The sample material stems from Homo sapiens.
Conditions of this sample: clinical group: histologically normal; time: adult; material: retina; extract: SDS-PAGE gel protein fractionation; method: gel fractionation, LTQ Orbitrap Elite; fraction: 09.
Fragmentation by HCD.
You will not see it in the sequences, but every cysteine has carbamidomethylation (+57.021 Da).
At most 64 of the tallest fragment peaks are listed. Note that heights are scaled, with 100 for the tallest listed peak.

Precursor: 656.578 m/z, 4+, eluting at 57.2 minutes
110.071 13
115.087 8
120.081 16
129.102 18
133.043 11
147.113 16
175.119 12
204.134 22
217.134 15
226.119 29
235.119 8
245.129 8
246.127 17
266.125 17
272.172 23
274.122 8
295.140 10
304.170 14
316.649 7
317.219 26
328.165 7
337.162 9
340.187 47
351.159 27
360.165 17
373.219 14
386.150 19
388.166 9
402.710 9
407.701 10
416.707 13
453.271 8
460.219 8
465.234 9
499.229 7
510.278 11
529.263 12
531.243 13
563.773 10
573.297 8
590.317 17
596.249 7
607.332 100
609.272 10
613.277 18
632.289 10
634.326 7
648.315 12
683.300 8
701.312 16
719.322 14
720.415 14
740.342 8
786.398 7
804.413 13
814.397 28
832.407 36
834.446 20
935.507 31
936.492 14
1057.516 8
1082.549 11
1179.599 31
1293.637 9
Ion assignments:
y1 +R 175.119
y2 +P 272.172
y3 +T 373.219
y4 +H 510.278
y5 +P 607.332
y5²⁺ 304.170
y6 +L 720.415
y8 +TN 935.507
y10²⁺ +PF 590.317
y21²⁺ 1179.599
b3 +AGH 266.125
b4 +A 337.162
b6 +GH 531.243
b7 +T 632.289
b7²⁺ 316.649
b8 +S 719.322
b8²⁺ 360.165
b9 +L 832.407
b9²⁺ 416.707
b10²⁺ +P 465.234
b11 +Q 1057.516
b11²⁺ 529.263
b12²⁺ +C 609.272
b8-H2O 701.312
b8-H2O²⁺ 351.159
b9-H2O 814.397
b9-H2O²⁺ 407.701
a9 804.413
int(PF-CO) 217.134
int(PQ) 226.119
int(PH) 235.119
int(PF) 245.129
int(CI-CO) 246.127
int(CI) 274.122
int(PQC) 386.150
int(CIN) 388.166
int(NPFT) 460.219
int(PQCIN) 613.277
Imm-H 110.071
Imm-F 120.081
Imm-C(cam) 133.043
Possible peptides:
  AGHAGHTSLPQCINPFTNLPHTPR, 99%
Calculated mass: 2622.2874 Da
Cleavages seen: 17 of 23
Observed mass: 2622.283 Da
Order taken from the database: A1-H3, G5-H6, I13-N14, P15-F16, T17-N18